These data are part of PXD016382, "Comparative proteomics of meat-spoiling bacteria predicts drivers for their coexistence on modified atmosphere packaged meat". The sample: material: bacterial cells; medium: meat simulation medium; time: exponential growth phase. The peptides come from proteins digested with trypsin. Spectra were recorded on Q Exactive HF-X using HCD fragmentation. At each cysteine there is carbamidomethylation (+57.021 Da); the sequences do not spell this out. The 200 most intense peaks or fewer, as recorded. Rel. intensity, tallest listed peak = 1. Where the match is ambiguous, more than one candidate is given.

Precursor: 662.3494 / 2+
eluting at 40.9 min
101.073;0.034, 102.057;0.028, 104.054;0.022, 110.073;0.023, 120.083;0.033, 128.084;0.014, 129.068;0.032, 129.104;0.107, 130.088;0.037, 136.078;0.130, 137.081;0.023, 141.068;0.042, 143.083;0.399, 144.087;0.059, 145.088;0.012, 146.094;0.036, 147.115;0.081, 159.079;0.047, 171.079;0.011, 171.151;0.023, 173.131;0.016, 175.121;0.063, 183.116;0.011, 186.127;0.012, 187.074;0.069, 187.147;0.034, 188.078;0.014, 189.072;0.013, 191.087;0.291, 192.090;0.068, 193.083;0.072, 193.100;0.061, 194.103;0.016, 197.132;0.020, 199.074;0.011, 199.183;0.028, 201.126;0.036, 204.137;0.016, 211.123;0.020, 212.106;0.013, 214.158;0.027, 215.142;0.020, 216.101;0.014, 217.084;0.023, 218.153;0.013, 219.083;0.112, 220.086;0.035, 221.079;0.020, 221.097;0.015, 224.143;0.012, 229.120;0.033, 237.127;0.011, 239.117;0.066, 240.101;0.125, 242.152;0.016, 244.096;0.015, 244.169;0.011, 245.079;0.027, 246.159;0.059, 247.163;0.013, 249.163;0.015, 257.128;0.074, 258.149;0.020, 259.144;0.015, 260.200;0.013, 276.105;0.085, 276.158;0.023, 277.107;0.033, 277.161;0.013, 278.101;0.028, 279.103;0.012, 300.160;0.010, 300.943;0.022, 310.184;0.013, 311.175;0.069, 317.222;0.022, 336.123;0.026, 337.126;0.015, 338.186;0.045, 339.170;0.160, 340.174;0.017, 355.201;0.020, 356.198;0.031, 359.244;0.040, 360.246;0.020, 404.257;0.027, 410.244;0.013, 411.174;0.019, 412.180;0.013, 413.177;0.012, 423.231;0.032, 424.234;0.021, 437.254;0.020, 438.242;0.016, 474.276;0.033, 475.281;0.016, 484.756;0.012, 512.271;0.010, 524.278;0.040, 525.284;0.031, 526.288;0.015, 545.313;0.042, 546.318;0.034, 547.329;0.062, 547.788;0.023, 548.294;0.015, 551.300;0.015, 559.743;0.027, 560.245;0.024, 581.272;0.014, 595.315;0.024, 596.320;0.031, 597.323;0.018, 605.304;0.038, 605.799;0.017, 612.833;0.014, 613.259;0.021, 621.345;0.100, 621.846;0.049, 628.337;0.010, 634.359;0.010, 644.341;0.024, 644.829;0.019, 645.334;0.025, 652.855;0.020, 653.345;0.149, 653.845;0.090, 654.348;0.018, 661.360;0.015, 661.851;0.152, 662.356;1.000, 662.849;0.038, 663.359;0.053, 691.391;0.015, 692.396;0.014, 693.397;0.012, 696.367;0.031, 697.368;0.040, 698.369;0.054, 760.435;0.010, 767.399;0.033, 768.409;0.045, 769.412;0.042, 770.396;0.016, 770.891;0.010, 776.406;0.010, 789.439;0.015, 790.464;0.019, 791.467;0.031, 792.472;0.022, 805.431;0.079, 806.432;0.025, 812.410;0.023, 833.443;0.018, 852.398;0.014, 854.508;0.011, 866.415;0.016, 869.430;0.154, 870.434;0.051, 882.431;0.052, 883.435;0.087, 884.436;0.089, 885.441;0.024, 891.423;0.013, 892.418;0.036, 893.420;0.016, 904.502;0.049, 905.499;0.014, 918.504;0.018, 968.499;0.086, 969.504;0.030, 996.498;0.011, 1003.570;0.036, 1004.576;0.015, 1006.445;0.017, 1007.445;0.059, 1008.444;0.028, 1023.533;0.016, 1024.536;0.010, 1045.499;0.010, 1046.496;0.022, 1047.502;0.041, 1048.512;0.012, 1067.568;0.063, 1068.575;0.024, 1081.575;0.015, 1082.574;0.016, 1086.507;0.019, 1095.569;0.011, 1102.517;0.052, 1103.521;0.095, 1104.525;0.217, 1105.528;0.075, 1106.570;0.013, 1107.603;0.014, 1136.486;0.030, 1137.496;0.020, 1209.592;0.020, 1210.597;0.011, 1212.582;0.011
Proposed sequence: QQVVGNFM(+15.99)SGLK
Assignment confidence: 99%
Chemical formula: C57H94N16O18S; Calculated monoisotopic mass: 1322.6653 Da; Share of listed intensity explained: 23%; Bonds covered: 9 of 11; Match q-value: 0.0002; Species: Carnobacterium maltaromaticum; Observed mass: 1322.684 Da
Labelled peaks: 101.073 = a1, 104.054 = imm M, 120.083 = imm F, 129.104 = y1-H2O, 130.088 = y1-NH3, 147.115 = y1, 239.117 = b2-H2O, 240.101 = b2-NH3, 257.128 = b2, 258.149 = internal-SGL, 260.200 = y2, 317.222 = y3, 338.186 = b3-H2O, 339.170 = b3-NH3, 340.174 = b3-NH3+i, 356.198 = b3, 404.257 = y4, 437.254 = b4-H2O, 438.242 = b4-NH3, 484.756 = y9²⁺, 653.345 = precursor-H2O²⁺, 653.845 = precursor-H2O²⁺+i, 654.348 = precursor-H2O²⁺+2i, 698.369 = y6, 805.431 = y8-CH4SO, 806.432 = y8-CH4SO+i, 812.410 = y7, 852.398 = y8-NH3, 869.430 = y8, 870.434 = y8+i, 904.502 = y9-CH4SO, 905.499 = y9-CH4SO+i, 968.499 = y9, 969.504 = y9+i, 1003.570 = y10-CH4SO, 1004.576 = y10-CH4SO+i, 1067.568 = y10, 1068.575 = y10+i
Likely also present: SMGYDATATFEK/2 at m/z 660.80, with 219.083 = b2, 276.105 = b3, 276.158 = y2, 423.231 = y3, 524.278 = y4, 595.315 = y5, 696.367 = y6, 767.399 = y7, 882.431 = y8, 1045.499 = y9, 1102.517 = y10